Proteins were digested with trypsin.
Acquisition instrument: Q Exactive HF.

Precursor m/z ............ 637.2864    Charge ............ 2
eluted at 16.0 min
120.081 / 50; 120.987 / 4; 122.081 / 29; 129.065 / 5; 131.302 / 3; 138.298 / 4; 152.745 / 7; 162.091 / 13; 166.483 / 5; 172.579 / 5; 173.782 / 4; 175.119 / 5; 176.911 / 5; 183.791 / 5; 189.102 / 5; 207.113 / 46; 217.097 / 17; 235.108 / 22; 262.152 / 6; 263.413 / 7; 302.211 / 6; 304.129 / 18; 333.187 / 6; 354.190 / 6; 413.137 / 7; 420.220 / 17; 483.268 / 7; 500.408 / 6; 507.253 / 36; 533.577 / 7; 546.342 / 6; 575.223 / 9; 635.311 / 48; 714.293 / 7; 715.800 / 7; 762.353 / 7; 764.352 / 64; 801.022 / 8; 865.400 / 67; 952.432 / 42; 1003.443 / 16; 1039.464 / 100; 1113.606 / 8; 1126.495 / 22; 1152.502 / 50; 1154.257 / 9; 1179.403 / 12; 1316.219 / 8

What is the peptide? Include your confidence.
1. FSSSTEQSSASR [99%]

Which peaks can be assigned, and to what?
imm(F) = 120.08; y1 = 175.12; a2 = 207.11; b2-H2O = 217.10; b2 = 235.11; y2 = 262.15; b3-H2O = 304.13; y3 = 333.19; y4 = 420.22; y5 = 507.25; y6 = 635.31; y7 = 764.35; y8 = 865.40; y9 = 952.43; y10 = 1039.46; y11 = 1126.50

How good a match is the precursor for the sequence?
The calculated m/z equals 637.2864; accordingly, the error equals 0.0 ppm.

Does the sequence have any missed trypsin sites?
No site was missed.